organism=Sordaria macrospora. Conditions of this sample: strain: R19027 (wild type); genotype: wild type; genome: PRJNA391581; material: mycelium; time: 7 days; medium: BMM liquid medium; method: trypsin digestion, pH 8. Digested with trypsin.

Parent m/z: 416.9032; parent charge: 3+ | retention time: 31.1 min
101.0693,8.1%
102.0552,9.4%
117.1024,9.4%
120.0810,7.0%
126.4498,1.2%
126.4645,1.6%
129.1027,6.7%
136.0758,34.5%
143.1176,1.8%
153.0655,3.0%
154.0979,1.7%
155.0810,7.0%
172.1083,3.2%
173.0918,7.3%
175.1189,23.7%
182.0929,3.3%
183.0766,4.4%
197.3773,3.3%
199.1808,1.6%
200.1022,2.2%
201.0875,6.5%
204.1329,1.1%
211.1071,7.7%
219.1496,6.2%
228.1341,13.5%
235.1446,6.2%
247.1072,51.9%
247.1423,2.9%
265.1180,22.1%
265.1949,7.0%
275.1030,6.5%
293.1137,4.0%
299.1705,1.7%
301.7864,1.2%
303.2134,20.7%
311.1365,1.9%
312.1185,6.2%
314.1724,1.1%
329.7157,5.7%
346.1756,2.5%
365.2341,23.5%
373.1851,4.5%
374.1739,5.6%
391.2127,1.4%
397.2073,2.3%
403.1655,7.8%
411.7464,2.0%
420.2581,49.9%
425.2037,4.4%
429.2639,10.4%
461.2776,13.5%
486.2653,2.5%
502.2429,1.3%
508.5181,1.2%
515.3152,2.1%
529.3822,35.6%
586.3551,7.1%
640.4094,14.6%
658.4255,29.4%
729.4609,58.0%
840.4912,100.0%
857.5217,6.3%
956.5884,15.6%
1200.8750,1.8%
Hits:
#1 EYVQAELLKR, 0.99
PTMs: none
Chemical formula: C56H93N15O17
Precursor error: +0.3 ppm
Explained intensity: 73%
Bonds covered: 7 of 9
Organism: Sordaria macrospora
Order not fixed by the main ion series: E1-Y2
Ions assigned:
102.0552 → a_1
136.0758 → immonium Y
172.1083 → internal-QA-CO
173.0918 → internal-AE-CO
175.1189 → y_1
183.0766 → internal-AE-H2O
200.1022 → internal-QA
201.0875 → internal-AE
228.1341 → internal-VQ
265.1180 → a_2
265.1949 → y_4++
275.1030 → b_2-H2O
293.1137 → b_2
299.1705 → internal-VQA
303.2134 → y_2
314.1724 → internal-AEL
329.7157 → y_5++
365.2341 → y_6++
374.1739 → b_3-H2O
420.2581 → y_7-H2O++
429.2639 → y_7++
529.3822 → y_4
640.4094 → y_5-H2O
658.4255 → y_5
729.4609 → y_6
840.4912 → y_7-NH3
857.5217 → y_7
956.5884 → y_8